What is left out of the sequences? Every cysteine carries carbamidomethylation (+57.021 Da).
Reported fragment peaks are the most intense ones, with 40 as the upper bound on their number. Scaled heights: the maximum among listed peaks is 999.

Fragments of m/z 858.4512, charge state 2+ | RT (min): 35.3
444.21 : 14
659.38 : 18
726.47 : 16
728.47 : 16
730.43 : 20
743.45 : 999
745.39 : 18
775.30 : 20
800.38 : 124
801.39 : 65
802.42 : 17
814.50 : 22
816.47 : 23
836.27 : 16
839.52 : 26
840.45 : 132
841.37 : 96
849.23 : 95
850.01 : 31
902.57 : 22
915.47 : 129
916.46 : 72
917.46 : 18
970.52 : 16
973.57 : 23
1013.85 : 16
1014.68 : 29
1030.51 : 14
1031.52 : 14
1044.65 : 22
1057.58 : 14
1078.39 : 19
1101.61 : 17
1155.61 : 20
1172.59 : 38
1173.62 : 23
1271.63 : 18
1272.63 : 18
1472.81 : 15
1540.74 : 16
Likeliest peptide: QLQSSGAAATAAGAATLAR - highly likely, 90%
Theoretical neutral mass: 1714.8962 Da
Mass error: -4.9 ppm
Cleavages seen: 7 of 18
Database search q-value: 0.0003
Marked peaks: 659.38 is y_7, 730.43 is y_8 +A, 902.57 is y_10 +TA, 973.57 is y_11 +A, 1044.65 is y_12 +A, 1172.59 is y_14 +GA, 743.45 is b_8, 814.50 is b_9 +A, 915.47 is b_10 +T, 1057.58 is b_12 +AA, 1155.61 is y_14-NH3, 849.23 is precursor-H2O++, 916.46 is b_10 M+1, 1173.62 is y_14 M+1

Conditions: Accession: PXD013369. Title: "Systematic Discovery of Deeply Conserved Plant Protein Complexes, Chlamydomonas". organism=Chlamydomonas reinhardtii. Proteolysis was carried out with trypsin. MS2 fragmentation method: CID. Low-resolution MS/MS; allow 0.5 m/z on fragment masses.